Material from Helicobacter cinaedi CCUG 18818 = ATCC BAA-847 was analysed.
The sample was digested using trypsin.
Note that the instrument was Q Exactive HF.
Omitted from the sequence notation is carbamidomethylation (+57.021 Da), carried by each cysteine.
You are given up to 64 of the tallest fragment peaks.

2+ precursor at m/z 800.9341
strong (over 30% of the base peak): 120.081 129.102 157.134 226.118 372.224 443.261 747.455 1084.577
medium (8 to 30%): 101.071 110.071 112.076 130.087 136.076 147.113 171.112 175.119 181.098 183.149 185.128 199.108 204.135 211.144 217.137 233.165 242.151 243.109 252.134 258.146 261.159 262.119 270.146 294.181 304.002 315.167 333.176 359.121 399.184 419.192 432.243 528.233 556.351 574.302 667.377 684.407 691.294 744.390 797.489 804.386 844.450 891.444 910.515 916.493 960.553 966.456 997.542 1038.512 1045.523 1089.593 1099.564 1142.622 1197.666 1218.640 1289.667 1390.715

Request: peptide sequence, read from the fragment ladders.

Taking the precursor at m/z 800.9341 with its charge of 2+, we get a neutral mass of 1599.854 Da.

The y series goes from the C-terminus, and its starting value is water plus a proton (19.018):
y1 147.113: +128.095 = K
y3 372.224: +225.111 = a gap (could be P + Q, in either order)
y4 443.261: +71.037 = A
y5 556.351: +113.090 = L/I
y6 684.407: +128.056 = Q
y7 797.489: +113.082 = L/I
y8 960.553: +163.064 = Y
y9 1089.593: +129.040 = E
y10 1218.640: +129.047 = E
y11 1289.667: +71.027 = A
y12 1390.715: +101.048 = T
MH+ - last y ion: 210.15 = a gap (could be L/I + P, in either order)

The b series goes from the N-terminus, and its starting value is a proton (1.007):
b2 211.144: +210.137 = a gap (could be L/I + P, in either order)
b(n) 804.386: +593.242 = a gap of unknown composition
b(n) 1045.523: +241.137 = a gap (could be L/I + Q, in either order)

Partial sequence: [210.137]TAEEYLQLA[225.111]K. Each L may be isoleucine.

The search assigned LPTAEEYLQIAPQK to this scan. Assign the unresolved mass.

LP weighs 210.137, for the gap of 210.137.
PQ weighs 225.111, for the gap of 225.111.
Its calculated mass is 1599.851 Da, and the precursor gives 1599.854.

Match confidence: 0.99
Peak identities:
147.113: y(1) +K
372.224: y(3) +PQ
443.261: y(4) +A
556.351: y(5) +I
684.407: y(6) +Q
797.489: y(7) +L
960.553: y(8) +Y
1089.593: y(9) +E
1218.640: y(10) +E
1289.667: y(11) +A
1390.715: y(12) +T
744.390: y(13)++ +P
211.144: b(2) +LP
804.386: b(7)
1045.523: b(9) +LQ
129.102: y(1)-H2O
130.087: y(1)-NH3
258.146: y(2)-NH3
667.377: y(6)-NH3
294.181: b(3)-H2O
183.149: a(2)
252.134: internal PTA-H2O
270.146: internal PTA
528.233: internal PTAEE
691.294: internal PTAEEY
101.071: Imm-Q
136.076: Imm-Y